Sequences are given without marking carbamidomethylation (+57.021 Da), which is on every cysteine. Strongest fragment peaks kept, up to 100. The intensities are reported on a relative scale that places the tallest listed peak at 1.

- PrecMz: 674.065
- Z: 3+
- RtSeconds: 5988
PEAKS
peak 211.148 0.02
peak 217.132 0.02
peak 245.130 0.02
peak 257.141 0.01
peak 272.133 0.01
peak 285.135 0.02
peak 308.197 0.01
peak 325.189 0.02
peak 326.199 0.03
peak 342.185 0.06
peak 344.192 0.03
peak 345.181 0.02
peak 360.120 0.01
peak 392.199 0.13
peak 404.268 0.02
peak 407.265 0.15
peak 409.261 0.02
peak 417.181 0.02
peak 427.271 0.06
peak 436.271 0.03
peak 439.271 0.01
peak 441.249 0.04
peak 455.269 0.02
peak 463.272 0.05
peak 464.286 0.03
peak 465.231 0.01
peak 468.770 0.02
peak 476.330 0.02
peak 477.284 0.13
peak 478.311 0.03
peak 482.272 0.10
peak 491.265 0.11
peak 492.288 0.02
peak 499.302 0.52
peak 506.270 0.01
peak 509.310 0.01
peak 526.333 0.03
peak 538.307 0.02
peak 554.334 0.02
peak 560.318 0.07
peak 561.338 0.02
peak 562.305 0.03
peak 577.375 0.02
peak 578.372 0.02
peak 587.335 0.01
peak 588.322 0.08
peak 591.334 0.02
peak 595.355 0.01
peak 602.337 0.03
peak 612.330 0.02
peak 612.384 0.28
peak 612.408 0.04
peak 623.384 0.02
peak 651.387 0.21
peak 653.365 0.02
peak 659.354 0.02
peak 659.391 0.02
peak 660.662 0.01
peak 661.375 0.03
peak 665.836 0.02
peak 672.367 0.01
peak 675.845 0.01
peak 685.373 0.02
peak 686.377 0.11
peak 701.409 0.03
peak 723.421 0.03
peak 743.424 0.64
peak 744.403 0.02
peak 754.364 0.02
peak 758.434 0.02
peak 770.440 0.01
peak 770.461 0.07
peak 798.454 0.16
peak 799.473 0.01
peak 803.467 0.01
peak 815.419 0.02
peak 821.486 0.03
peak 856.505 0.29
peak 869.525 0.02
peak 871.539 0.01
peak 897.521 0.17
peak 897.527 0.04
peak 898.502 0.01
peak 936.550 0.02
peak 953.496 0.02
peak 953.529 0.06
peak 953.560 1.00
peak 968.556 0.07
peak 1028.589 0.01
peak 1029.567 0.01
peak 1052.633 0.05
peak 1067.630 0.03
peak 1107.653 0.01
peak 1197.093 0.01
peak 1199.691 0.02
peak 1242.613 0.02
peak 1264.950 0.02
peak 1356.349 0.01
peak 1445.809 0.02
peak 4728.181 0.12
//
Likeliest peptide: AVPIPVPFFVPIMIPVQR - 0.99
PTMs: none; Formula: C100H158N22O20S; Theoretical neutral mass: 2019.1743 Da; Matched intensity: 67%; Bonds covered: 9 of 17; Residues the ladder does not order: A1-P5, P7-F8, P15-R18
Explained peaks: internal PF-28 = 217.132, internal PF = 245.130, internal PIP = 308.197, internal PVQ = 325.189, internal PIM = 342.185, internal PFF = 392.199, internal VPIP = 407.265, internal PVPF = 441.249, internal PIMI = 455.269, y8-17^2 = 468.770, y8^2 = 477.284, b5 = 478.311, y4-17 = 482.272, internal VPFF = 491.265, y4 = 499.302, b6 = 577.375, internal PVPFF = 588.322, y5-17 = 595.355, y5 = 612.384, internal PIPVPF = 651.387, y6 = 743.424, b8-18 = 803.467, b8 = 821.486, y7 = 856.505, y8-17 = 936.550, y8 = 953.560, b9 = 968.556, y9 = 1052.633, b10 = 1067.630, y10 = 1199.691

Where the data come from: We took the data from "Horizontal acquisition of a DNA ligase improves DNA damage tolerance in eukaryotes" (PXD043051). Sample origin: Adineta vaga. The protease used was trypsin. The data come from timsTOF Pro.